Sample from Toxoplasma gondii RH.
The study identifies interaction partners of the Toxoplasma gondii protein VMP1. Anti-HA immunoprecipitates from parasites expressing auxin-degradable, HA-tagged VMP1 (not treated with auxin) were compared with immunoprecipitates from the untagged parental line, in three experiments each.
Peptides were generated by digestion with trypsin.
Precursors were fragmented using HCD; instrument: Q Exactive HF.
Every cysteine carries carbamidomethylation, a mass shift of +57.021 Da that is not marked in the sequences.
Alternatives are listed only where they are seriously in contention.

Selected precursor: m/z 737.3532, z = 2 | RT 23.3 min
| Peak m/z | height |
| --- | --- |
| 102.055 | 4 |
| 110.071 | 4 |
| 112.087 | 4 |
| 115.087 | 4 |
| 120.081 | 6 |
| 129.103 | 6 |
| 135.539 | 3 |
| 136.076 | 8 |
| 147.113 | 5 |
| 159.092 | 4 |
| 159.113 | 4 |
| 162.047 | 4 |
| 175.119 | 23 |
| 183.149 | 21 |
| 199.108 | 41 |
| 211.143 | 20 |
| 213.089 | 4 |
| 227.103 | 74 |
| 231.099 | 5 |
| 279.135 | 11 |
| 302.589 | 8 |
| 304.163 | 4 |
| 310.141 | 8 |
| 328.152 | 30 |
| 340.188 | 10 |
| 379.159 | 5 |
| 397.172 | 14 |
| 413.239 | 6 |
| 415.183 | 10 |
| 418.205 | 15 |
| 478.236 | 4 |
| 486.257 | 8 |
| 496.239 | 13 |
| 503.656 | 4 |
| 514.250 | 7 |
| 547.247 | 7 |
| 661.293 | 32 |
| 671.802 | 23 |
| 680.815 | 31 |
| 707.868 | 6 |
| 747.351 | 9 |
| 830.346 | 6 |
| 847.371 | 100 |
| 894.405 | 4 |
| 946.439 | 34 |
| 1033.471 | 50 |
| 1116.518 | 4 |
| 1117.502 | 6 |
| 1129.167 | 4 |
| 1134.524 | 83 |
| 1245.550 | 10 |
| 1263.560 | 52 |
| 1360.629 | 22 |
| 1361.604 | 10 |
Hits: {"IPETSVWNENER": 0.99}
Calculated monoisotopic mass: 1472.6896 Da; Share of listed intensity explained: 81%; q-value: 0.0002
Annotation:
102.055  E immonium
112.087  R-NH3 immonium
159.092  W immonium
175.119  y1+
183.149  a2+
199.108  internal-PE-CO
211.143  b2+
213.089  internal-ET-H2O
227.103  internal-PE
231.099  internal-ET
304.163  y2+
310.141  internal-PET-H2O
328.152  internal-PET
340.188  b3+
415.183  y6-H2O++
418.205  y3+
514.250  internal-PETSV
547.247  y4+
661.293  y5+
671.802  y11-H2O++
680.815  y11++
830.346  y6-NH3+
847.371  y6+
946.439  y7+
1033.471  y8+
1116.518  y9-H2O+
1117.502  y9-NH3+
1134.524  y9+
1245.550  y10-H2O+
1263.560  y10+